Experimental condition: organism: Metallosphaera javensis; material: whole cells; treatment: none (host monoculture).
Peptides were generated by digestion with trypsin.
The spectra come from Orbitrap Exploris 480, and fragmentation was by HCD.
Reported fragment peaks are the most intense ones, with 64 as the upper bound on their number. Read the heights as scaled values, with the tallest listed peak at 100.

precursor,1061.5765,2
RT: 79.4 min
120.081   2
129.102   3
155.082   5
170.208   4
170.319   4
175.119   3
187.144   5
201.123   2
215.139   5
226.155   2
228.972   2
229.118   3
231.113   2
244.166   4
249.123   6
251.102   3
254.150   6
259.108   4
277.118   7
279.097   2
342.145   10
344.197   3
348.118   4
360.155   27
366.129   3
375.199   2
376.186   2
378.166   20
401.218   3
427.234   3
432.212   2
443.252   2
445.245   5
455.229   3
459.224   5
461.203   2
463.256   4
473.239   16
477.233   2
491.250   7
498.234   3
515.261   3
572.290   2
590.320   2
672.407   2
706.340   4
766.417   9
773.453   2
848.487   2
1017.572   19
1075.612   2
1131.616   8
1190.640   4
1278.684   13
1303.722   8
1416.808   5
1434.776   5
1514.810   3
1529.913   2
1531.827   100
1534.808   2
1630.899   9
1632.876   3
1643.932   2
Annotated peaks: 244.166 is y2+; 848.487 is y7+; 1075.612 is y9+; 1190.640 is y10+; 1303.722 is y11+; 1416.808 is y12+; 1643.932 is y14+; 279.097 is b2+; 366.129 is b3+; 706.340 is b6+; 129.102 is y1-H2O+; 226.155 is y2-H2O+; 348.118 is b3-H2O+; 461.203 is b4-H2O+; 251.102 is a2+; 120.081 is Imm-F
Leading candidate: DYSLNLILDQVFESLKPK
ID confidence: 90%
Other contenders: n/a
Modifications: none | Elemental formula: C98H156N22O30 | Explained intensity: 13% | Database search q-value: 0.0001